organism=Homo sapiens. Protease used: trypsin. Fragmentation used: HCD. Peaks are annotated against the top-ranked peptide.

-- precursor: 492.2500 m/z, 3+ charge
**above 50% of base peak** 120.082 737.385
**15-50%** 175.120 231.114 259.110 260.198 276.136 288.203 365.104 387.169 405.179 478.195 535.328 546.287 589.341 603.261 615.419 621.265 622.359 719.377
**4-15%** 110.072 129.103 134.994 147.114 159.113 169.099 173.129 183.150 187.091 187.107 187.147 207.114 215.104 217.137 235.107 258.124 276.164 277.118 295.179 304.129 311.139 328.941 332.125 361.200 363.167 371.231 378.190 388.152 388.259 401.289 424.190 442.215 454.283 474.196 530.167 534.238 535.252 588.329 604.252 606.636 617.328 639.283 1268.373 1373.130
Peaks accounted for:
F immonium: 120.082
y1-H2O: 129.103
y1: 147.114
int(SV-CO): 159.113
int(SV-H2O): 169.099
int(SV): 187.107
int(FS-CO): 207.114
int(VD): 215.104
int(FS): 235.107
b2-H2O: 258.124
b2-NH3: 259.110
y2: 260.198
b2: 276.136
int(FE): 277.118
int(SFQ): 363.167
y3-NH3: 371.231
b3-H2O: 387.169
b3-NH3: 388.152
y3: 388.259
b3: 405.179
int(FEF): 424.190
int(DSFQ): 478.195
b4-H2O: 534.238
y4: 535.328
b5-H2O: 621.265
y5: 622.359
b5: 639.283
y6-H2O: 719.377
y6: 737.385
Rank 1: QFEFSVDSFQIK
How sure: 0.99
Close rivals: -
Chemical formula: C69H99N15O21
Calculated mass: 1473.7140 Da
Bond coverage: 9 of 11
Protein match: Terminal nucleotidyltransferase 5A (TENT5A, Q96IP4)
Protein's organism: Homo sapiens